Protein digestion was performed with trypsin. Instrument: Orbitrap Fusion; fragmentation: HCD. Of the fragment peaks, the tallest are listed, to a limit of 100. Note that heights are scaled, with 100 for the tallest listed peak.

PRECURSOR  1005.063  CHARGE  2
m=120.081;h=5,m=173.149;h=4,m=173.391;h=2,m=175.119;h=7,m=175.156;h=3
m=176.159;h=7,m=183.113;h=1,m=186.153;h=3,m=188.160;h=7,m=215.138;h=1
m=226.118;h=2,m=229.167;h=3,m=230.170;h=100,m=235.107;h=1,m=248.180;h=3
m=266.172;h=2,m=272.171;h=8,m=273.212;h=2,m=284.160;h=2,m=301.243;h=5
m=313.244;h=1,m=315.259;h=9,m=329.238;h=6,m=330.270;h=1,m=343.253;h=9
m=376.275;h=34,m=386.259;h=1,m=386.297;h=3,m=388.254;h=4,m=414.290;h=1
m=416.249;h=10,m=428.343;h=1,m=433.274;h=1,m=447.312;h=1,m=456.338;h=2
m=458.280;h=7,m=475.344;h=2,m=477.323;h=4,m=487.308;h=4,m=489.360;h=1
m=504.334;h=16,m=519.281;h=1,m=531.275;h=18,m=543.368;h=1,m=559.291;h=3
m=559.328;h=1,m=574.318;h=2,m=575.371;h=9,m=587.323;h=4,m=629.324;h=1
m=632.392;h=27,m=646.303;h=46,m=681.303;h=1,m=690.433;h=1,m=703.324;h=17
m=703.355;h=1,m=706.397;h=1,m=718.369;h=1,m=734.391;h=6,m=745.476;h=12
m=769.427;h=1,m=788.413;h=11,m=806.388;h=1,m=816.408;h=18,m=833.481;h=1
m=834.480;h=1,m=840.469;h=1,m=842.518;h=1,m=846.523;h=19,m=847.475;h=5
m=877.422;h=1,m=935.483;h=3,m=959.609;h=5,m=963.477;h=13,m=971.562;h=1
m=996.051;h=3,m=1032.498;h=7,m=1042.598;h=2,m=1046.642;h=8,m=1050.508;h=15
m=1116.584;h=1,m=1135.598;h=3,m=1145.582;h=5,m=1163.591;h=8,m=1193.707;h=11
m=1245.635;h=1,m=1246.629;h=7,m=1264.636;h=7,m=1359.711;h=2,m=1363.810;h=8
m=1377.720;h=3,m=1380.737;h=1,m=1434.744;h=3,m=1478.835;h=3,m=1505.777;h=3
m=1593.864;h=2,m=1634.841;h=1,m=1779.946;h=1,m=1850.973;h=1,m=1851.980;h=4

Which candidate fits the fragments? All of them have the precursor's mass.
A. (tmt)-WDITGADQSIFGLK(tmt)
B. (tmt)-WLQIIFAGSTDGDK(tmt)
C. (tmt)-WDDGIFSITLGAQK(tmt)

Option C: (tmt)-WDDGIFSITLGAQK(tmt).

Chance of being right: 99%
Fragment ions: 230.170 -> cleaved tag, 646.303 -> b3+, 376.275 -> y1+, 632.392 -> y4+, 846.523 -> y6+, 816.408 -> b5+, 531.275 -> b2+, 703.324 -> b4+, 504.334 -> y2+, 1050.508 -> b7+, 963.477 -> b6+, 745.476 -> y5+, 788.413 -> a5+, 1193.707 -> y9+, 416.249 -> b1+, 575.371 -> y3+, 1163.591 -> b8+, 1363.810 -> y11+, 1046.642 -> y8+, 1032.498 -> b7-H2O+, 1264.636 -> b9+, 1246.629 -> b9-H2O+, 1145.582 -> b8-H2O+, 959.609 -> y7+, 120.081 -> immonium F, 487.308 -> y2-NH3+, 388.254 -> a1+, 1505.777 -> b12+, 1478.835 -> y12+, 996.051 -> p-H2O++, 1135.598 -> a8+, 1434.744 -> b11+, 1377.720 -> b10+, 935.483 -> a6+, 1593.864 -> y13+, 1359.711 -> b10-H2O+, 235.107 -> internal FS, 215.138 -> internal IT